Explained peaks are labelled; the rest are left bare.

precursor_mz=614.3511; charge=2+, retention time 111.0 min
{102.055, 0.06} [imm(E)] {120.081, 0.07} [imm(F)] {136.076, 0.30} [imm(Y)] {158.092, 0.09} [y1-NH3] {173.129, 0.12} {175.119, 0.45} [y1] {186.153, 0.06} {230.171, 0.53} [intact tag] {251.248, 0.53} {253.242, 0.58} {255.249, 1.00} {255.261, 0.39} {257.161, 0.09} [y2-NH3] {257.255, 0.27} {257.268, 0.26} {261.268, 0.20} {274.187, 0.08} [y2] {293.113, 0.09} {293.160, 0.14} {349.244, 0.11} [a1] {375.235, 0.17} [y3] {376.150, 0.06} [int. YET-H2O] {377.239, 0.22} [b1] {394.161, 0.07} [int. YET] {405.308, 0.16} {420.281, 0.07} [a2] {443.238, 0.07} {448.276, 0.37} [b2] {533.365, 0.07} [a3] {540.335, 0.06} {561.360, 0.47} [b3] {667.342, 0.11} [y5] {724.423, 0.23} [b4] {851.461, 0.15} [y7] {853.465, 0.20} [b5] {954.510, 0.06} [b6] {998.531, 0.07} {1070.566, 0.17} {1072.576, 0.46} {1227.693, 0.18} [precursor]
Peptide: (+229.16)-FAIYETVR (prob. 99%)
Bond coverage: 7 of 7
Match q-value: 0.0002
Protein match: Mitochondrial dicarboxylate carrier (A0A3Q2D7N2)
Observed mass: 1226.688 Da

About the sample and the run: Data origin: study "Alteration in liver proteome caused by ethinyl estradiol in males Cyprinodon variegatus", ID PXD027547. The sample comes from Cyprinodon variegatus. The digest was prepared with trypsin. Instrument: LTQ Orbitrap Elite.